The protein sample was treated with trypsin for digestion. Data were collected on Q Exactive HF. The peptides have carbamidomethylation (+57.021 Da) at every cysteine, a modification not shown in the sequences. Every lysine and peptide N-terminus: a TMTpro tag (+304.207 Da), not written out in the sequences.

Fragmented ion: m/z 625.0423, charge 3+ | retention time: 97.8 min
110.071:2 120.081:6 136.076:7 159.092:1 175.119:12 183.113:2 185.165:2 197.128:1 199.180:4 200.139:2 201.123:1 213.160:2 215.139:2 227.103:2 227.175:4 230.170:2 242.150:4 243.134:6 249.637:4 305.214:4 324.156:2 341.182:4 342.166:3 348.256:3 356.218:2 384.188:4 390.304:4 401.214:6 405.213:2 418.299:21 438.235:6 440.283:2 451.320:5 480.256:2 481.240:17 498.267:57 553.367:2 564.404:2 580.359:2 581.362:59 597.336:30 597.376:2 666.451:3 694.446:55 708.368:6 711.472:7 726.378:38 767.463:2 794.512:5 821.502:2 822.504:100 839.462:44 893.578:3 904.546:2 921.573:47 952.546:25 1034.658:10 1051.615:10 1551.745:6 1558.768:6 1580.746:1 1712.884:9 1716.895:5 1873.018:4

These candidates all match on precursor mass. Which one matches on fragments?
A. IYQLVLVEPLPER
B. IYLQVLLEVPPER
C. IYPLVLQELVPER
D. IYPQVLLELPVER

IYLQVLLEVPPER, candidate B.

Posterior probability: 99%
Identified fragments: Y immonium (136.076) | y1 (175.119) | VL-CO internal (185.165) | VP internal (197.128) | LL-CO internal (199.180) | VL internal (213.160) | LE-CO internal (215.139) | PE internal (227.103) | LL internal (227.175) | LQ internal (242.150) | LE internal (243.134) | y4^2 (249.637) | cleaved tag (305.214) | PPE internal (324.156) | LLE internal (356.218) | y3-NH3 (384.188) | a1 (390.304) | y3 (401.214) | YLQ internal (405.213) | b1 (418.299) | y4-H2O (480.256) | y4-NH3 (481.240) | y4 (498.267) | a2 (553.367) | b2 (581.362) | y5 (597.336) | a3 (666.451) | b3 (694.446) | y6-H2O (708.368) | y6 (726.378) | a4 (794.512) | b4 (822.504) | y7 (839.462) | a5 (893.578) | b5-NH3 (904.546) | b5 (921.573) | y8 (952.546) | b6 (1034.658) | y9 (1051.615)